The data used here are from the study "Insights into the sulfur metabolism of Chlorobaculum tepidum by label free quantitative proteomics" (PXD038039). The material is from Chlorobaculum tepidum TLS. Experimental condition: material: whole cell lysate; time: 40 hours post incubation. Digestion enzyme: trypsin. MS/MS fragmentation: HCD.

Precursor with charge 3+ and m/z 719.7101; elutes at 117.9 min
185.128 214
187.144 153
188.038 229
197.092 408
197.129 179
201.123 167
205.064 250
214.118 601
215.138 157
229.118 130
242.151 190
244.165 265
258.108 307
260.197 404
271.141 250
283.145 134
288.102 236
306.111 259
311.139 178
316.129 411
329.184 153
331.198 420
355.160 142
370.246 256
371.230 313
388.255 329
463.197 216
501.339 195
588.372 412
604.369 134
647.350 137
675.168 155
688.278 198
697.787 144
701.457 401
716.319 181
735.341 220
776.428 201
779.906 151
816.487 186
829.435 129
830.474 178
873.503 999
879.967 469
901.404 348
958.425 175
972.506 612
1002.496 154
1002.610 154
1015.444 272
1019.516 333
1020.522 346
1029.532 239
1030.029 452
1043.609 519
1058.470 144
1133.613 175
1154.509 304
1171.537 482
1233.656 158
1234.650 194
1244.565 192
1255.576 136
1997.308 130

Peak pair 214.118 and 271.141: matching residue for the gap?
Delta = 57.023; match: glycine (G) (residue mass 57.021).

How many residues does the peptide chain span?
20 residues in total.

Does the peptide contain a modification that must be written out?
Yes. Modification list: deamidation on N10.

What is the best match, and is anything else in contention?
VNGQTVRDEN[Deamidated]GIGDLSLQLK
Assignment confidence: 95%

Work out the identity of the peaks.
y8 (873.503); y18^2 (972.506); b2 (214.118); y10 (1043.609); b11 (1171.537); y16^2 (879.967); y19^2+i (1030.029); y5 (588.372); b2-NH3 (197.092); y2 (260.197); y6 (701.457); y19-H2O^2 (1020.522); y3 (388.255); y3-NH3 (371.230); b11-NH3 (1154.509); y3-H2O (370.246); b3 (271.141); y19^2 (1029.532); y4 (501.339); internal-LQ (242.151); y7 (816.487); internal-TV (201.123); internal-QTV (329.184); y14^2 (779.906); internal-DL (229.118); y15^2 (829.435)